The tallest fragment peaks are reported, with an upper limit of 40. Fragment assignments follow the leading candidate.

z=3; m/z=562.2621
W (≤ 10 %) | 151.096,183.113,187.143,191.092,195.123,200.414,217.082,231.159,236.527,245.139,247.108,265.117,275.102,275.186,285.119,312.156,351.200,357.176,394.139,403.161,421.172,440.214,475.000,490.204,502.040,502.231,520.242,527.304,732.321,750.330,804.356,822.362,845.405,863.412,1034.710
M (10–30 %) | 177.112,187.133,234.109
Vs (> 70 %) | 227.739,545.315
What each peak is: y2 +TN (234.109); y3 +C[Carbamidomethyl] (394.139); y7 (822.362); b3 +EYQ (421.172); b4 +V (520.242); b6 +ET (750.330); b7 +I (863.412); y2-17 (217.082); y7-18 (804.356); b2-18 (275.102); b3-18 (403.161); b4-18 (502.231); b6-18 (732.321); b7-18 (845.405); a2 (265.117); int. QVE (357.176)
Ranking: {"EYQVETIVDTLC[Carbamidomethyl]TN": 0.90}
Mods: carbamidomethylation on C12
Theoretical neutral mass: 1683.7662 Da
Precursor mass error: -1.0 ppm
Matched intensity: 24%
Bond coverage: 6 of 13
Precursor neutral mass: 1683.764 Da
Order not fixed by the main ion series: E1-Q3, E5-T6, V8-L11, T13-N14

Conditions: Digestion of the proteins employed trypsin. For these spectra the fragmentation method was HCD.